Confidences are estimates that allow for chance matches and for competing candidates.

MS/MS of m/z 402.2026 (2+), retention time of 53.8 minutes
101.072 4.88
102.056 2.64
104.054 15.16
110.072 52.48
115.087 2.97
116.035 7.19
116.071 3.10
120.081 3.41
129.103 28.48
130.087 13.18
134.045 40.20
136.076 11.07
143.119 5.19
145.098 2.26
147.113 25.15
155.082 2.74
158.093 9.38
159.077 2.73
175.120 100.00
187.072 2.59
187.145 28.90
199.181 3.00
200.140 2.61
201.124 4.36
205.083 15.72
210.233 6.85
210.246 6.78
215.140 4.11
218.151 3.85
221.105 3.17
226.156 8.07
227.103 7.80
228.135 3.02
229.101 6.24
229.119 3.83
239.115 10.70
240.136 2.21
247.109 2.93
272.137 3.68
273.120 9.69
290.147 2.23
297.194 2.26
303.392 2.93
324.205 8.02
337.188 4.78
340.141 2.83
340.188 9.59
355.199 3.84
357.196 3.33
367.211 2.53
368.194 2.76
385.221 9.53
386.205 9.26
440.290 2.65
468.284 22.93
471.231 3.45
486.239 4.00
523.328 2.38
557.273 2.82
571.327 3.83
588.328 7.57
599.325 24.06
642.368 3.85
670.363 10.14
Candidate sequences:
  KPEIMAD (confidence 0.98)
Modified residues: none
Theoretical neutral mass: 802.3895 Da
Precursor mass error: +1.4 ppm
Explained intensity: 29%
From protein: Hydroxysteroid dehydrogenase-like protein 2 (Hsdl2, Q9VB10)
Species: Drosophila melanogaster
Measured neutral mass: 802.391 Da
Termini: one end was not made by the enzyme
Stretches of unproven order: K1-P2
Ions assigned: [(102.056, "imm(E)"), (104.054, "imm(M)"), (116.035, "y1-H2O"), (134.045, "y1"), (187.072, "y2-H2O"), (205.083, "y2"), (226.156, "b2"), (337.188, "b3-H2O"), (340.188, "internal-PEI"), (355.199, "b3"), (440.290, "a4"), (468.284, "b4"), (471.231, "internal-PEIM"), (571.327, "a5"), (599.325, "b5"), (642.368, "a6"), (670.363, "b6")]

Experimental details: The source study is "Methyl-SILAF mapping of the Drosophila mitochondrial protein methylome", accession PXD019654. Material from Drosophila melanogaster was analysed. Proteolysis: trypsin. Ions fragmented via HCD.